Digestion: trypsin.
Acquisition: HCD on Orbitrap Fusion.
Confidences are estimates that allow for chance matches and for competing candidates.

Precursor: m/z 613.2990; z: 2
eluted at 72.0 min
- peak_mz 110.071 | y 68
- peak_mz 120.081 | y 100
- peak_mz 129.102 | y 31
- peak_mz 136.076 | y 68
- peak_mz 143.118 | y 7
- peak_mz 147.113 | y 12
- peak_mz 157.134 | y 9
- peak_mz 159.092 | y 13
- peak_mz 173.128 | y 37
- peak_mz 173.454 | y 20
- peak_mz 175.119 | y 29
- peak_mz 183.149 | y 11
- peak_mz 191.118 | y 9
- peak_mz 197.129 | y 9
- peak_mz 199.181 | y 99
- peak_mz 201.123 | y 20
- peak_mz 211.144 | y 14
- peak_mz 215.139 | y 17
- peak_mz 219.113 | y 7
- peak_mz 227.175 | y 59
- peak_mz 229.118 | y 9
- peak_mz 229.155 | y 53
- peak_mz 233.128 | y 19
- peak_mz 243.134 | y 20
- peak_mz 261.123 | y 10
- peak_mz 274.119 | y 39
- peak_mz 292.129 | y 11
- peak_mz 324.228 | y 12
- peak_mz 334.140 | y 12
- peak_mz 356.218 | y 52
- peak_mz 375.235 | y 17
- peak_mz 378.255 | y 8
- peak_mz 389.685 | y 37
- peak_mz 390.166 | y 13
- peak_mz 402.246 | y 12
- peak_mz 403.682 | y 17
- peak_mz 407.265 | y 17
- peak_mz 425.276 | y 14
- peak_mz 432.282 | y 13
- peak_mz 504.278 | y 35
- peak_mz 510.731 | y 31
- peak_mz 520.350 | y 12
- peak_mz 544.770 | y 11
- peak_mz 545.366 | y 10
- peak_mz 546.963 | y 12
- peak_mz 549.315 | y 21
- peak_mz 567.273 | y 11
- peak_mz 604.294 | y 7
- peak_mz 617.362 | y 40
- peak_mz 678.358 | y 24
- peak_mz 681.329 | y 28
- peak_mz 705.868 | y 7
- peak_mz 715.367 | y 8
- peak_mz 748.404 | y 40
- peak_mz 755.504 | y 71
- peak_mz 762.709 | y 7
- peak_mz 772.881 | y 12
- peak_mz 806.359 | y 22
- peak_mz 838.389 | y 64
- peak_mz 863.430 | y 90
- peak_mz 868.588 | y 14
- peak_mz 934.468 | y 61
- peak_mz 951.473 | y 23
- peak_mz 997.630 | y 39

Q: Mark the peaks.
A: 120.081 is immonium F; 175.119 is y1; 274.119 is b3-H2O; 292.129 is b3; 334.140 is internal FAD; 375.235 is y3; 504.278 is y4; 604.294 is prec-H2O++; 617.362 is y5; 748.404 is y6; 863.430 is y7; 934.468 is y8

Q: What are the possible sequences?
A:
  GSFADMIESLR [0.99]
Likely interfering peptide: IIEIPLITIAK [z=2] - 147.113 is y1; 227.175 is b2; 356.218 is b3; 432.282 is y4; 545.366 is y5; 755.504 is y7; 868.588 is y8; 997.630 is y9